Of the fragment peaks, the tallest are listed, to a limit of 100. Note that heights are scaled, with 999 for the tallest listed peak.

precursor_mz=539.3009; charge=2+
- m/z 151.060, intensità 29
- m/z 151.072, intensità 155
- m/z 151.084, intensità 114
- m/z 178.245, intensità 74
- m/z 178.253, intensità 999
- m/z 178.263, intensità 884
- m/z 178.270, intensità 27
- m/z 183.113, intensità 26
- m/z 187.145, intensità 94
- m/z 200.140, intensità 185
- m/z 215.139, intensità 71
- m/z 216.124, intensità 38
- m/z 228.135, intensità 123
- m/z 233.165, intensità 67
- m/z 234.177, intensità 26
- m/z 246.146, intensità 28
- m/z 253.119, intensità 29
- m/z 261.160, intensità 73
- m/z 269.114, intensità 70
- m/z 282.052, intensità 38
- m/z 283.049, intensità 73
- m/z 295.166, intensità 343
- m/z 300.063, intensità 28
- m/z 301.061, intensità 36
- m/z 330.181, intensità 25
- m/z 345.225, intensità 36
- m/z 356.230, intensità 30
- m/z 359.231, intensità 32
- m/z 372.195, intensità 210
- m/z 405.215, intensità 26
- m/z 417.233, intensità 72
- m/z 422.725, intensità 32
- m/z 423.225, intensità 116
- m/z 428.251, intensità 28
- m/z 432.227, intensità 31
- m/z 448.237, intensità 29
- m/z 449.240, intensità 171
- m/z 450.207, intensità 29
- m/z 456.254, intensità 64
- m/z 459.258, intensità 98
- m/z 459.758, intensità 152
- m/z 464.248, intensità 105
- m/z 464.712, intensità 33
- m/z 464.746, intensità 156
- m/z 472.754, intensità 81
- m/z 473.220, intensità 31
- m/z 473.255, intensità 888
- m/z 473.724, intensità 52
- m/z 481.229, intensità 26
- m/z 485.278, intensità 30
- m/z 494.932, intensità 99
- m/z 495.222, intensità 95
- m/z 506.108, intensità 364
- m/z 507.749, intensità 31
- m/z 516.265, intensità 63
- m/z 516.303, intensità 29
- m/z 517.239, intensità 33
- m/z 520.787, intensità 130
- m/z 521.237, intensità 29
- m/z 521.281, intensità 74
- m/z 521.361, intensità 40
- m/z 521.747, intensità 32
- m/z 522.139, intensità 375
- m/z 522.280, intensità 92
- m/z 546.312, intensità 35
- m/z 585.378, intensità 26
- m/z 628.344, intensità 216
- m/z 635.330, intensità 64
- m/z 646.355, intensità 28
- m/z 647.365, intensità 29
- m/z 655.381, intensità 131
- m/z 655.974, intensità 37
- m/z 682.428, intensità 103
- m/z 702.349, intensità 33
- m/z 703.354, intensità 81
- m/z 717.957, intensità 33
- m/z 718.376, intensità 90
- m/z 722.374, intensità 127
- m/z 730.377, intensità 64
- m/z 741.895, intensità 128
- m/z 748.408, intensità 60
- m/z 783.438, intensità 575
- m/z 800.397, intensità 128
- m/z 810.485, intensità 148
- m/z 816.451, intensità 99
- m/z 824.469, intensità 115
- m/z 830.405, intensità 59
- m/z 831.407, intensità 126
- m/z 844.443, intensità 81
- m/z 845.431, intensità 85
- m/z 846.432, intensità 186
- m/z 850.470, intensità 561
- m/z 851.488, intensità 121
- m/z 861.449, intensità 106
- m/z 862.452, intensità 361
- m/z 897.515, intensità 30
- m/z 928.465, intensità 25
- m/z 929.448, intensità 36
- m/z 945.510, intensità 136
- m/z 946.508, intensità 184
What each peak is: 295.166 y2 | 423.225 y3 | 722.374 y6 | 850.470 y7 | 228.135 b2 | 356.230 b3 | 485.278 b4 | 655.381 b6 | 783.438 b7 | 946.508 b8 | 405.215 y3-H2O | 464.746 b8-H2O 2+ | 200.140 a2 | 428.251 internal LKEG
Top candidate: NLKEGLQYL
Match probability: 99%
Precursor mass error: +0.6 ppm | Share of listed intensity explained: 22% | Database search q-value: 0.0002 | From protein: RNA polymerase I-specific transcription initiation factor RRN3 (RRN3, Q9NYV6) | Species: Homo sapiens

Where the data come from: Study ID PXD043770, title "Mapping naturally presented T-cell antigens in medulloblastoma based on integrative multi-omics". Organism(s): Homo sapiens. The sample: material: brain tumor tissue; clinical group: medulloblastoma; extract: HLA class I immunoprecipitation (W6/32). No enzymatic digestion preceded the measurement of these peptides. Note that the data were acquired on Orbitrap Fusion Lumos with CID fragmentation.